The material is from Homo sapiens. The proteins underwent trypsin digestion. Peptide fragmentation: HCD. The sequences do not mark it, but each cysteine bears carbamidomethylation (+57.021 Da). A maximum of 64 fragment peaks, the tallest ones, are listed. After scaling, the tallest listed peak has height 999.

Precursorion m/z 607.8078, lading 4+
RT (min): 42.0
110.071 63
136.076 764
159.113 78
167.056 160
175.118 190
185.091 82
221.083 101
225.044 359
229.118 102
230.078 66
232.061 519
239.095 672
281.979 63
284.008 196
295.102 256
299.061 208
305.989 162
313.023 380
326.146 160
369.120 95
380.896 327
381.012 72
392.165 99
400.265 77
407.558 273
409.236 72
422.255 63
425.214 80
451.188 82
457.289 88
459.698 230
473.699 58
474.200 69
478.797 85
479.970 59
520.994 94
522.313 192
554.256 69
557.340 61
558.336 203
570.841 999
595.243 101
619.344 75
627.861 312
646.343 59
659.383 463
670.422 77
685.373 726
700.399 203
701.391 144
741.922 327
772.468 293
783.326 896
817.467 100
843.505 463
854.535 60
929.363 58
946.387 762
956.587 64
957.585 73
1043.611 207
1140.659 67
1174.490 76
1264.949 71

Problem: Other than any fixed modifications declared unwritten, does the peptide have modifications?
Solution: Nope.

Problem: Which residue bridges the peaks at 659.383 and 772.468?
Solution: The gap equals 113.085 and corresponds to leucine or isoleucine (L/I), which has a residue mass of 113.084.

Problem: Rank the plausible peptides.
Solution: TSHVENDYIDNPSLALTTGPKR
Est. probability: 99%
Alternatives: none

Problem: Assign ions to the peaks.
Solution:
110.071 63 Imm-H
136.076 764 Imm-Y
159.113 78 none
167.056 160 none
175.118 190 y1
185.091 82 PS internal
221.083 101 none
225.044 359 none
229.118 102 VE internal
230.078 66 ND internal
232.061 519 none
239.095 672 none
281.979 63 none
284.008 196 none
295.102 256 none
299.061 208 none
305.989 162 none
313.023 380 none
326.146 160 b3
369.120 95 none
380.896 327 y11+++
381.012 72 none
392.165 99 b7++
400.265 77 y3
407.558 273 none
409.236 72 none
422.255 63 y8++
425.214 80 b4
451.188 82 none
457.289 88 y4
459.698 230 none
473.699 58 b8++
474.200 69 b8++ isotope
478.797 85 y9++
479.970 59 none
520.994 94 none
522.313 192 y10++
554.256 69 b5
557.340 61 none
558.336 203 y5
570.841 999 y11++
595.243 101 none
619.344 75 y12-NH3++
627.861 312 y12++
646.343 59 none
659.383 463 y6
670.422 77 none
685.373 726 y13++
700.399 203 none
701.391 144 none
741.922 327 y14++
772.468 293 y7
783.326 896 b7
817.467 100 none
843.505 463 y8
854.535 60 none
929.363 58 b8-NH3
946.387 762 b8
956.587 64 y9
957.585 73 y9 isotope
1043.611 207 y10
1140.659 67 none
1174.490 76 b10
1264.949 71 none

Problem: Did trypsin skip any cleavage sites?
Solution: missed=1; after K21.

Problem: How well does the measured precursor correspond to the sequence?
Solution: Theory gives m/z 607.8080; the error is then -0.4 ppm.

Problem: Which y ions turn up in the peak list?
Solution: y1, y3, y4, y5, y6, y7, y8, y9, y10, y11, y12, y13 and y14.

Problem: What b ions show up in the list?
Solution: b3, b4, b5, b7, b8 and b10.